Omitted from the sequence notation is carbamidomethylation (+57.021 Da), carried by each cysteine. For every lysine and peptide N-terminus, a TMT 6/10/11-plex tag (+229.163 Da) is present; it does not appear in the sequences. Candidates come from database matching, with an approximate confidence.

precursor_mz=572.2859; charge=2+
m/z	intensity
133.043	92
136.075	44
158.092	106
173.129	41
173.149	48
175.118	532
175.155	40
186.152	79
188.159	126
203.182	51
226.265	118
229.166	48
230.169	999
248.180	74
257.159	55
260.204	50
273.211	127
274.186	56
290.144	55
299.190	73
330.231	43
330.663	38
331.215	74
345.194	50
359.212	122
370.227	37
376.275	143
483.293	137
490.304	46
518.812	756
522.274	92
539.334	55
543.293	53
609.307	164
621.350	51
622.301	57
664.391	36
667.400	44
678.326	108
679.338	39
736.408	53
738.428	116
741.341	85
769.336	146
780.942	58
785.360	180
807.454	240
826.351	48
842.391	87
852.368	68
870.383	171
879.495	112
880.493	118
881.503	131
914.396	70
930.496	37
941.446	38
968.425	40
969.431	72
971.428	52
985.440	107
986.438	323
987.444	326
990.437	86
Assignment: EYSCTVR
Posterior probability: 0.99
Calculated mass: 1142.5593 Da; Error: -1.8 ppm; Protein match: FERM domain-containing protein 5 (FRMD5, Q7Z6J6); Position in protein: 16-22
Peak labels: y1 +R = 175.118; y2 +V = 274.186; y5 +SCT = 622.301; y6 +Y = 785.360; b1 +E = 359.212; b2 +Y = 522.274; b3 +S = 609.307; b4 +C = 769.336; b5 +T = 870.383; y1-NH3 = 158.092; y2-NH3 = 257.159; b5-H2O = 852.368; a1 = 331.215; a4 = 741.341; a5 = 842.391; immonium C(cam) = 133.043; immonium Y = 136.075; tag ion = 230.169

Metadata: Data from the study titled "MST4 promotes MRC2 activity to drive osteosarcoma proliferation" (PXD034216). Sample: Homo sapiens. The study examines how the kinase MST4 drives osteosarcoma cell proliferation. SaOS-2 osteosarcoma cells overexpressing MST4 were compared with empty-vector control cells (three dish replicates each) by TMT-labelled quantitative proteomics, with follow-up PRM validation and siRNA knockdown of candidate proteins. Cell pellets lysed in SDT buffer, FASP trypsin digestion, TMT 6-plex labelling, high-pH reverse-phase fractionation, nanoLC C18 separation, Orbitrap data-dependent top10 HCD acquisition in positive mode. Digestion: trypsin. Instrument used: Orbitrap Fusion. Fragmentation used: HCD.